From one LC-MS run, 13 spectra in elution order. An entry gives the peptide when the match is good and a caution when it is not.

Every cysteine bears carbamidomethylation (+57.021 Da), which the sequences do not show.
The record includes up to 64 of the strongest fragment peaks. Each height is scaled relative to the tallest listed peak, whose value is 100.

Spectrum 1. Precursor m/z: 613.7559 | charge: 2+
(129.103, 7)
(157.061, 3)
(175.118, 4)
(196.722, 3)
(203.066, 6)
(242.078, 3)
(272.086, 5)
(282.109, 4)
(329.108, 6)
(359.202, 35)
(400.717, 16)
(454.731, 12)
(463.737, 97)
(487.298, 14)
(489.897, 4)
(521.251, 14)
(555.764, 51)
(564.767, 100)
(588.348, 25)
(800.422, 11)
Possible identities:
- SDGS(ph)PDTKPSR	99%
Formula: C45H76N15O23P
Explained intensity: 79%
Backbone bonds with an ion: 6 of 10
Organism: Homo sapiens
Precursor neutral mass: 1225.497 Da
Fragment assignments:
175.12  y1 +R
359.20  y3 +PS
487.30  y4 +K
588.35  y5 +T
800.42  y7 +PD
400.72  y7^2
203.07  b2 +SD
463.74  y9-H3PO4^2
521.25  y10-H3PO4^2
242.08  b3-H2O
329.11  b4-H3PO4
564.77  p-H3PO4^2

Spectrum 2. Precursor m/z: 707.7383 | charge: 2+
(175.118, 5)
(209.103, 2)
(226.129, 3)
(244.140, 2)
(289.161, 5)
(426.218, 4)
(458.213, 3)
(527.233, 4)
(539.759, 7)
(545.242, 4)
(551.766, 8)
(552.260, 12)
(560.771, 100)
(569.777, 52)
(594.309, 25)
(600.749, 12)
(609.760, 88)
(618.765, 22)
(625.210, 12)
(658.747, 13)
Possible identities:
- SRS(ph)Y(ph)S(ph)PAHNR	45%
- S(ph)RS(ph)YS(ph)PAHNR	25%
- S(ph)RSY(ph)S(ph)PAHNR	15%
- another sequence or form	15%
The peaks do not settle the modification site.
Organism: Homo sapiens
Precursor neutral mass: 1413.462 Da
Fragment assignments (best match):
175.12  y1 +R
289.16  y2 +N
426.22  y3 +H
594.31  y5 +PA
244.14  b2 +SR
226.13  b2-H2O
658.75  p-H3PO4^2

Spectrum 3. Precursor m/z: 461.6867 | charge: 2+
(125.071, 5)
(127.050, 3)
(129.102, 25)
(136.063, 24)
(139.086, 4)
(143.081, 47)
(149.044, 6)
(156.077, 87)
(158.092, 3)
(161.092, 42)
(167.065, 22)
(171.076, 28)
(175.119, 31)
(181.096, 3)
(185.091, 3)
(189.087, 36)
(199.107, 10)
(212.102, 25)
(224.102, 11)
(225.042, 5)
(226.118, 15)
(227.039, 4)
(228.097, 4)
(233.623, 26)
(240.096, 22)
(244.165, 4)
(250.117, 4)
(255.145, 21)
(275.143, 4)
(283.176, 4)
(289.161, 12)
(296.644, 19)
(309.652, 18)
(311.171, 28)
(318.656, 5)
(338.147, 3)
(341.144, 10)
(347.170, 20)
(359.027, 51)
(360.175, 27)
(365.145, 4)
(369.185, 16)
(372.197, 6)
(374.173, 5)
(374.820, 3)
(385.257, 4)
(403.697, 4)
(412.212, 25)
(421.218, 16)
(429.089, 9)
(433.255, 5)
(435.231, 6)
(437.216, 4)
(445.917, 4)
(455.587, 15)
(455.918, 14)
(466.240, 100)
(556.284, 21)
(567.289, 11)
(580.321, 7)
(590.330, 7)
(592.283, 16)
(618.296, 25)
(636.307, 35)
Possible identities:
- STS(ph)TPNVH	75%
- STST(ph)PNVH	20%
The peaks do not settle the modification site.
Precursor neutral mass: 921.359 Da
Fragment assignments (best match):
156.08  y1 +H
255.15  y2 +V
369.19  y3 +N
466.24  y4 +P
233.62  y4^2
567.29  y5 +T
189.09  b2 +ST
275.14  y5-H2O^2
636.31  y6-H3PO4
318.66  y6-H3PO4^2
171.08  b2-H2O
161.09  a2
311.17  internal-PNV

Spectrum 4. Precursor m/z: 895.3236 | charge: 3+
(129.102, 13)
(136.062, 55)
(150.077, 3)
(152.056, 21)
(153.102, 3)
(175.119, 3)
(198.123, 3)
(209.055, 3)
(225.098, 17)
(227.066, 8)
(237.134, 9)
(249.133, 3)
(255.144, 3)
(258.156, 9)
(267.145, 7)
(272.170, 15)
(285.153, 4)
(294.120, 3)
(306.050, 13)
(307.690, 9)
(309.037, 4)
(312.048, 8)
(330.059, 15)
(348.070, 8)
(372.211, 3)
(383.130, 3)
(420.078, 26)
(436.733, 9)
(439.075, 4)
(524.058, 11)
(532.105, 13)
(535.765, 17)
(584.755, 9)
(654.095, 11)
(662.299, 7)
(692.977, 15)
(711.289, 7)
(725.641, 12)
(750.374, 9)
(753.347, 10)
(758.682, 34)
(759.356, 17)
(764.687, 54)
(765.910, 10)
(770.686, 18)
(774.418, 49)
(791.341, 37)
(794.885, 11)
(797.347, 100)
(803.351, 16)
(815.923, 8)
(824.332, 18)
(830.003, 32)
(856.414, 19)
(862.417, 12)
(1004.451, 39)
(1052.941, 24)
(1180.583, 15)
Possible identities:
- KSS(ph)PS(ph)KENES(ph)SDS(ph)EEEVSRPR	25%
- KSS(ph)PS(ph)KENESS(ph)DS(ph)EEEVSRPR	15%
- KS(ph)SPS(ph)KENES(ph)SDS(ph)EEEVSRPR	15%
- KSS(ph)PSKENES(ph)S(ph)DS(ph)EEEVSRPR	10%
- another sequence or form	35%
The peaks do not settle the modification site.
Precursor neutral mass: 2682.949 Da
Fragment assignments (best match):
175.12  y1 +R
272.17  y2 +P
258.16  y4^2 +SR
307.69  y5^2 +V
372.21  y6^2 +E
436.73  y7^2 +E
584.76  y9^2 +S(ph)E
383.13  b3 +KSS(ph)
255.14  y2-NH3
535.77  y9-H3PO4^2
198.12  b2-H2O
285.15  b3-H3PO4

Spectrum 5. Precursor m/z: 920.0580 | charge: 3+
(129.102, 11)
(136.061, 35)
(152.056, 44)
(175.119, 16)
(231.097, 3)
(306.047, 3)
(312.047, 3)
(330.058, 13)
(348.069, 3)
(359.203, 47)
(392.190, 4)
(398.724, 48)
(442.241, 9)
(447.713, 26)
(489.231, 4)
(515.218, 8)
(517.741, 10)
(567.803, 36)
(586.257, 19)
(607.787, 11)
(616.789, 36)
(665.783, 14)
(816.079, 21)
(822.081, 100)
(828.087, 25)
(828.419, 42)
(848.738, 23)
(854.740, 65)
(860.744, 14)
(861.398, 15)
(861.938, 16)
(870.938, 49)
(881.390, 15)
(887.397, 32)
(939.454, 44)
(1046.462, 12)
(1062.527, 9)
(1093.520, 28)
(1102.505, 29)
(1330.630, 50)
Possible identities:
- TEEARPSPAPGPGT(ph)PTGT(ph)PTRT(ph)PSR	80%
- TEEARPSPAPGPGT(ph)PTGT(ph)PT(ph)RTPSR	5%
- another sequence or form	15%
The peaks do not settle the modification site.
Organism: Homo sapiens
Precursor neutral mass: 2757.152 Da
Fragment assignments (best match):
175.12  y1 +R
359.20  y3 +PS
447.71  y7^2
665.78  y11^2
231.10  b2 +TE
939.45  b9
1093.52  b11 +PG
442.24  y4-H3PO4
398.72  y7-H3PO4^2
489.23  y8-H3PO4^2
517.74  y9-H3PO4^2
616.79  y11-H3PO4^2
1330.63  b14-H3PO4
887.40  p-H3PO4^3

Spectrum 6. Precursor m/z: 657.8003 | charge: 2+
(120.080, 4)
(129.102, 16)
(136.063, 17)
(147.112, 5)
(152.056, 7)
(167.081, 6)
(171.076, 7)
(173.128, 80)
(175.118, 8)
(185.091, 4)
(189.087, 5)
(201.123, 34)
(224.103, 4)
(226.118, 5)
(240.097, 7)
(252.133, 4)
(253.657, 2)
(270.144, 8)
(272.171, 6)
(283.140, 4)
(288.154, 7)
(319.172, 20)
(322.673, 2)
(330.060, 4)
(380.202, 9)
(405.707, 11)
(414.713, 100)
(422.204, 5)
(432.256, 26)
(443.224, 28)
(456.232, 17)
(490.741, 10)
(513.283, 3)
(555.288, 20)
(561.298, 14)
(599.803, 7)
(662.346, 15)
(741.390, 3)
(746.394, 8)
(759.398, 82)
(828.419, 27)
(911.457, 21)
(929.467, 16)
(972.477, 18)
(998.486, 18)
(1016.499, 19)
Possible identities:
- SLSTS(ph)PTELGSR	99%
Formula: C50H88N15O24P
Explained intensity: 65%
Backbone bonds with an ion: 8 of 11
Organism: Homo sapiens
Precursor neutral mass: 1313.586 Da
Fragment assignments:
175.12  y1 +R
319.17  y3 +GS
432.26  y4 +L
561.30  y5 +E
662.35  y6 +T
759.40  y7 +P
380.20  y7^2
201.12  b2 +SL
288.15  b3 +S
322.67  y6-H2O^2
741.39  y7-H2O
828.42  y8-H3PO4
414.71  y8-H3PO4^2
929.47  y9-H3PO4
1016.50  y10-H3PO4
270.14  b3-H2O
173.13  a2
171.08  internal-ST-H2O
189.09  internal-ST

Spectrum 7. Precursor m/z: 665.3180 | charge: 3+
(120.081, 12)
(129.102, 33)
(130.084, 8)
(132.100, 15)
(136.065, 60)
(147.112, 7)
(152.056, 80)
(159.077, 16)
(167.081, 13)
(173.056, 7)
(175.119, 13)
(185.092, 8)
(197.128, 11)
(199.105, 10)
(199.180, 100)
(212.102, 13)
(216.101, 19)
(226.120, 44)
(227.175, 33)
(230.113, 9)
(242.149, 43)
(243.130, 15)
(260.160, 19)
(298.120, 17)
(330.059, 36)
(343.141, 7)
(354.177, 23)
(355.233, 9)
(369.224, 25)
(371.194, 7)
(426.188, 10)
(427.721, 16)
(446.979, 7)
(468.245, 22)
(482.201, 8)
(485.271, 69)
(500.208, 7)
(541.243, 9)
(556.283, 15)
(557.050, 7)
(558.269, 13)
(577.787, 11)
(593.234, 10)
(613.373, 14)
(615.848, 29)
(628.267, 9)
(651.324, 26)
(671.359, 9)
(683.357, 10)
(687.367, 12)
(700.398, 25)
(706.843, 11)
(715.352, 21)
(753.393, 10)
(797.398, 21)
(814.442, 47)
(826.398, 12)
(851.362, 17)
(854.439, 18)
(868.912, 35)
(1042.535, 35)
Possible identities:
- LLQTTNNS(ph)PMNSKPQQI	95%
Formula: C80H137N24O31PS
Explained intensity: 39%
Backbone bonds with an ion: 8 of 16
Organism: Homo sapiens
Precursor neutral mass: 1992.932 Da
Fragment assignments:
132.10  y1 +I
260.16  y2 +Q
485.27  y4 +PQ
700.40  y6 +SK
814.44  y7 +N
1042.54  y9 +PM
227.18  b2 +LL
355.23  b3 +Q
242.15  y2-H2O
371.19  y3-NH3
468.25  y4-NH3
556.28  y10-H3PO4^2
854.44  b8-H3PO4
199.18  a2
343.14  internal-PMN
354.18  internal-PQQ
558.27  internal-PMNSK

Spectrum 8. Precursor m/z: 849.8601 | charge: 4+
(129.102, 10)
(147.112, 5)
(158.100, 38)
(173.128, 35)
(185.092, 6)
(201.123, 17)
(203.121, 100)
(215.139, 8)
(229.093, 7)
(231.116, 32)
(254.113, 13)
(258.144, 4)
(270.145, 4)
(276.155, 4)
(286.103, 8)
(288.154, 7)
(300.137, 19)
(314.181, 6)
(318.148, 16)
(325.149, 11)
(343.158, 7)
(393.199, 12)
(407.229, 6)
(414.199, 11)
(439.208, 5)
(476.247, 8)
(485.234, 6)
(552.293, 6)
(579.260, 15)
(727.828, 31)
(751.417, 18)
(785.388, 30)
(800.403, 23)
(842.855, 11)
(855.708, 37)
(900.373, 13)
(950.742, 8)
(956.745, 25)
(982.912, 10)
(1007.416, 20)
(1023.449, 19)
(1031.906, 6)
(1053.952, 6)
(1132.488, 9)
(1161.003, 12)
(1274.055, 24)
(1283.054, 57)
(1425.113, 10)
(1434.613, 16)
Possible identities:
- MVSISSEPFGHLVDDDDIS(ph)DQEDHRSEEK	99%
Formula: C137H211N38O59PS
Explained intensity: 60%
Backbone bonds with an ion: 6 of 28
Organism: Homo sapiens
Precursor neutral mass: 3395.411 Da
Fragment assignments:
147.11  y1 +K
276.16  y2 +E
785.39  y6
393.20  y6^2
579.26  y9^2 +QED
231.12  b2 +MV
318.15  b3 +S
129.10  y1-H2O
258.14  y2-H2O
727.83  y12-H3PO4^2
842.86  y14-H3PO4^2
900.37  y15-H3PO4^2
1007.42  y17-H3PO4^2
1132.49  y19-H3PO4^2
1161.00  y20-H3PO4^2
1283.05  y22-H3PO4^2
1434.61  y25-H3PO4^2
300.14  b3-H2O
203.12  a2
173.13  internal-SI-CO
201.12  internal-SI
270.15  internal-SIS-H2O
288.15  internal-SIS
439.21  internal-PFGH
552.29  internal-PFGHL

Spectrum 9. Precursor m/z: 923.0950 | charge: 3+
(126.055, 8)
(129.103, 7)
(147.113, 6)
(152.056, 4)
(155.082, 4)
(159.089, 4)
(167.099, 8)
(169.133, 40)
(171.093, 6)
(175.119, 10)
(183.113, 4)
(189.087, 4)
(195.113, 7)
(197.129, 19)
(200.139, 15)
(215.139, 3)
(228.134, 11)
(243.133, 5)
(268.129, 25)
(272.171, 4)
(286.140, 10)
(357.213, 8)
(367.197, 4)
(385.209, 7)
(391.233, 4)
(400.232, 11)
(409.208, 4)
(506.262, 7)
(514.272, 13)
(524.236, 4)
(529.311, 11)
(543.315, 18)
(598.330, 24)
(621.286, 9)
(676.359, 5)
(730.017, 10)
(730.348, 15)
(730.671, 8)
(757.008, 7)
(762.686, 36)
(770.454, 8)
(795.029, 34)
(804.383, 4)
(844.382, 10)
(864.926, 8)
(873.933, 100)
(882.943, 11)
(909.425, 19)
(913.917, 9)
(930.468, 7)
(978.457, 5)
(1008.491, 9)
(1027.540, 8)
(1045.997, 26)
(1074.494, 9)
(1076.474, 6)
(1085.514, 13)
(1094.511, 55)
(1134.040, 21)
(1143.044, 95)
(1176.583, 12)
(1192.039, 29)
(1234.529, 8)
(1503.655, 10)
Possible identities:
- STPVPPPVDDTWLQSASSHS(ph)PTPQR	45%
- STPVPPPVDDTWLQSAS(ph)SHSPTPQR	20%
- STPVPPPVDDTWLQSASS(ph)HSPTPQR	15%
- STPVPPPVDDTWLQS(ph)ASSHSPTPQR	5%
The peaks do not settle the modification site.
Organism: Homo sapiens
Precursor neutral mass: 2766.263 Da
Fragment assignments (best match):
175.12  y1 +R
400.23  y3 +PQ
598.33  y5 +PT
1234.53  y11
1192.04  y21^2
189.09  b2 +ST
286.14  b3 +P
385.21  b4 +V
676.36  b7 +PPP
1046.00  y19-H3PO4^2
1094.51  y20-H3PO4^2
1143.04  y21-H3PO4^2
268.13  b3-H2O
367.20  b4-H2O
357.21  a4
391.23  internal-PVPP
409.21  internal-PPVD
506.26  internal-PPPVD
524.24  internal-PPVDD
621.29  internal-PPPVDD
159.09  imm(W)

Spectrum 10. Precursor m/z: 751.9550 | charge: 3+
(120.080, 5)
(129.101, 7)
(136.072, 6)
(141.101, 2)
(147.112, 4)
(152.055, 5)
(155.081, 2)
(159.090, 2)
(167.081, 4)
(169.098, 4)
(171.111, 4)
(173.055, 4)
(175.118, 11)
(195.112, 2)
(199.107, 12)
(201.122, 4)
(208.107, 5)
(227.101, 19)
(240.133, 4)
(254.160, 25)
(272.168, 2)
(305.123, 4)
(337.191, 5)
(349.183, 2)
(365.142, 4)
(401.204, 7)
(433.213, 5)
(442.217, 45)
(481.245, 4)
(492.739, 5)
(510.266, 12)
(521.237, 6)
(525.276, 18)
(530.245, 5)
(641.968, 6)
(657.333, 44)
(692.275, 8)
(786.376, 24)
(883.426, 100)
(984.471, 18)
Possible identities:
- RPTS(ph)TS(ph)SS(ph)PETPEFSTFR	20%
- RPT(ph)STS(ph)SS(ph)PETPEFSTFR	20%
- RPT(ph)STSS(ph)S(ph)PETPEFSTFR	10%
- RPTS(ph)TSS(ph)S(ph)PETPEFSTFR	10%
- another sequence or form	40%
The peaks do not settle the modification site.
Precursor neutral mass: 2252.843 Da
Fragment assignments (best match):
175.12  y1 +R
510.27  y4 +STF
657.33  y5 +F
786.38  y6 +E
883.43  y7 +P
442.22  y7^2
984.47  y8 +T
492.74  y8^2
254.16  b2 +RP
433.21  y7-H2O^2
525.28  b5-H3PO4
692.28  b6-H3PO4
171.11  internal-PT-CO
199.11  internal-PT
227.10  internal-PE
120.08  imm(F)

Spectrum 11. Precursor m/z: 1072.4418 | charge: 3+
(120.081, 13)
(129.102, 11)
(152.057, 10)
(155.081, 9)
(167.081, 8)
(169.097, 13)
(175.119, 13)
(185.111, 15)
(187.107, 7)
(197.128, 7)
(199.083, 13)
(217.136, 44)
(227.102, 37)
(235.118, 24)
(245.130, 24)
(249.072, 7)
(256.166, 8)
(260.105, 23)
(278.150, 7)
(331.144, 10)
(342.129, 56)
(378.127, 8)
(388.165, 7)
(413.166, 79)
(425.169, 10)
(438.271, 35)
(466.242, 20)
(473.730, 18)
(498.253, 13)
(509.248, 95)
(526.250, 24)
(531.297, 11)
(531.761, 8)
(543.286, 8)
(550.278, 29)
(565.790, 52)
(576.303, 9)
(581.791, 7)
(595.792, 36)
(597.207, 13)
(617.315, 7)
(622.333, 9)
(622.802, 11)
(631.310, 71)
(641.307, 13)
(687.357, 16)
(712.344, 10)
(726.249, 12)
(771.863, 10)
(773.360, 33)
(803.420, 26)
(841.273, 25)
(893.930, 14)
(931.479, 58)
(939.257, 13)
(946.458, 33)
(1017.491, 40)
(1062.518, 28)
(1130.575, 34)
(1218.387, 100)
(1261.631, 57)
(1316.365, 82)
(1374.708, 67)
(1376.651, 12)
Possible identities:
- MLPHAPGVQMQAIPEDAIPEES(ph)GDEDEDD	90%
Formula: C130H200N33O56PS2
Explained intensity: 57%
Backbone bonds with an ion: 11 of 28
Organism: Homo sapiens
Precursor neutral mass: 3214.304 Da
Fragment assignments:
249.07  y2 +DD
1316.37  y11
245.13  b2 +ML
550.28  b5 +PHA
803.42  b8 +PGV
931.48  b9 +Q
466.24  b9^2
1062.52  b10 +M
531.76  b10^2
595.79  b11^2 +Q
631.31  b12^2 +A
1374.71  b13 +I
893.93  b17^2
1218.39  y11-H3PO4
622.80  b12-NH3^2
217.14  a2
155.08  internal-PG
169.10  internal-AP
227.10  internal-PE
235.12  internal-PH
260.11  internal-QM
331.14  internal-MQA
342.13  internal-PED
388.17  internal-QMQ
413.17  internal-PEDA
526.25  internal-PEDAI
641.31  internal-PGVQMQ

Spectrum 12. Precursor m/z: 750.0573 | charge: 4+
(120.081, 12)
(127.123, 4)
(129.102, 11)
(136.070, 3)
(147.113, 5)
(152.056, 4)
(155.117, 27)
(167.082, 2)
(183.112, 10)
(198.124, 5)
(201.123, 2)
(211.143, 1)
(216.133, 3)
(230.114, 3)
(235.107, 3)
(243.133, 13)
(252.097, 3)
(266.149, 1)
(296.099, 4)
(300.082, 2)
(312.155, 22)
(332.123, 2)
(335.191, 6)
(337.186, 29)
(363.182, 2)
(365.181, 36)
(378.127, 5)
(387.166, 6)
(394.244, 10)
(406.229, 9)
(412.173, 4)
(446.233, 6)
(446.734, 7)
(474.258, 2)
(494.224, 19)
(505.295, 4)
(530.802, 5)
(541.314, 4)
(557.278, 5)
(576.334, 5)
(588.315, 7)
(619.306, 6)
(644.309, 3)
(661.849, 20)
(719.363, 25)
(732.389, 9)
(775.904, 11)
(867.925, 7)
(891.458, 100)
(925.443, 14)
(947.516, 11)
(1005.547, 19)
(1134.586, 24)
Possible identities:
- KS(ph)PVFS(ph)DEDS(ph)DLDFDISKLEQQSK	95%
Formula: C119H188N29O55P3
Explained intensity: 32%
Backbone bonds with an ion: 10 of 23
Organism: Homo sapiens
Precursor neutral mass: 2996.200 Da
Fragment assignments:
147.11  y1 +K
619.31  y5
732.39  y6 +L
947.52  y8 +SK
474.26  y8^2
530.80  y9^2 +I
588.32  y10^2 +D
661.85  y11^2 +F
719.36  y12^2 +D
775.90  y13^2 +L
296.10  b2 +KS(ph)
129.10  y1-H2O
216.13  y2-H2O
867.93  y15-H3PO4^2
925.44  y16-H3PO4^2
198.12  b2-H3PO4
394.24  b4-H3PO4
541.31  b5-H3PO4
412.17  b7-H3PO4^2
378.13  internal-DFD
120.08  imm(F)

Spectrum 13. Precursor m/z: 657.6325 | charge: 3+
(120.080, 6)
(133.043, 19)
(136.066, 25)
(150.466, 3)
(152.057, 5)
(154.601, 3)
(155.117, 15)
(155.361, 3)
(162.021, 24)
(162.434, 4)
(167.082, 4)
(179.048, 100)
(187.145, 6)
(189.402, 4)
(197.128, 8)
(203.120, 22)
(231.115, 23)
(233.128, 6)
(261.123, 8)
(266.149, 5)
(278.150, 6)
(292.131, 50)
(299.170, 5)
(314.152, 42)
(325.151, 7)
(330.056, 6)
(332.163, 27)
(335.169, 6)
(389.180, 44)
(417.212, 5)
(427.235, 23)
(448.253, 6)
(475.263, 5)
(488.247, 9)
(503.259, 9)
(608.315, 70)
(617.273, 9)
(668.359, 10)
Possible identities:
- VMTIPYQPMPASS(ph)PVIC	70%
- VMTIPYQPMPAS(ph)SPVIC	15%
- another sequence or form	15%
The peaks do not settle the modification site.
Organism: Homo sapiens
Precursor neutral mass: 1969.876 Da
Fragment assignments (best match):
179.05  y1 +C
292.13  y2 +I
488.25  y4 +PV
231.12  b2 +VM
332.16  b3 +T
314.15  b3-H2O
427.24  b4-H2O
203.12  a2
197.13  internal-PV
233.13  internal-PY-CO
261.12  internal-PY
389.18  internal-PYQ
617.27  internal-PYQPM
133.04  imm(C(cam))

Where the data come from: In terms of species, the sample is from Homo sapiens. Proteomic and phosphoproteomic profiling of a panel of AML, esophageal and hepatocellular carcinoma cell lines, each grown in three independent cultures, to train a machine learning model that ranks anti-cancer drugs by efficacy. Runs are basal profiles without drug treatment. Experimental condition: material: cancer cell line. Cleavage enzyme: trypsin. Spectrometer: Q Exactive Plus.